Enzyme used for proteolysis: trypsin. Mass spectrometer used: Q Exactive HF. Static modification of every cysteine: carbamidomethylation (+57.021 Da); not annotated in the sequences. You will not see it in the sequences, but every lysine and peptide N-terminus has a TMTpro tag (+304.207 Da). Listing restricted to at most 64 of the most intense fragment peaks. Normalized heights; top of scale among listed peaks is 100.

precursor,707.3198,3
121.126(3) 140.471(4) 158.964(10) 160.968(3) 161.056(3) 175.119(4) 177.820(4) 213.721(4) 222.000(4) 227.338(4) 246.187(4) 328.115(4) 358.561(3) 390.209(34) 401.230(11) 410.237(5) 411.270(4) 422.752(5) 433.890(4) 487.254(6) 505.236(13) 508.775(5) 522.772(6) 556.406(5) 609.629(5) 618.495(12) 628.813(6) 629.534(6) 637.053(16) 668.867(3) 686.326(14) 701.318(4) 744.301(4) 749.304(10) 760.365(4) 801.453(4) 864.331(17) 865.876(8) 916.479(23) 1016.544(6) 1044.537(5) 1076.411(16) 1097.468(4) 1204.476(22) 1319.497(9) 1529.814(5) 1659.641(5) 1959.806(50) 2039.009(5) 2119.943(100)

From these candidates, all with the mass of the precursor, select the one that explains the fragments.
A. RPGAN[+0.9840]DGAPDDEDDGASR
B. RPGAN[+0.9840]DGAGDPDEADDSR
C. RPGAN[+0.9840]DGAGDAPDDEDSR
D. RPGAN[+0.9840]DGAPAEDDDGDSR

Choice A (RPGAN[+0.9840]DGAPDDEDDGASR).

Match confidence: 95%
Interpreted peaks:
ion	m/z
precursor	2119.943
y(4)	390.209
b(6)	916.479
y(12)	1204.476
y(8)	864.331
y(10)	1076.411
b(11)^2+	686.326
y(5)	505.236
b(5)^2+	401.230
y(7)	749.304
y(13)	1319.497
b(14)^2+	865.876
a(8)	1016.544
b(8)^2+	522.772
b(10)^2+	628.813
b(7)^2+	487.254
b(8)	1044.537
y(17)	1659.641
precursor-18^3+	701.318
y(1)	175.119
b(5)	801.453
int PDD	328.115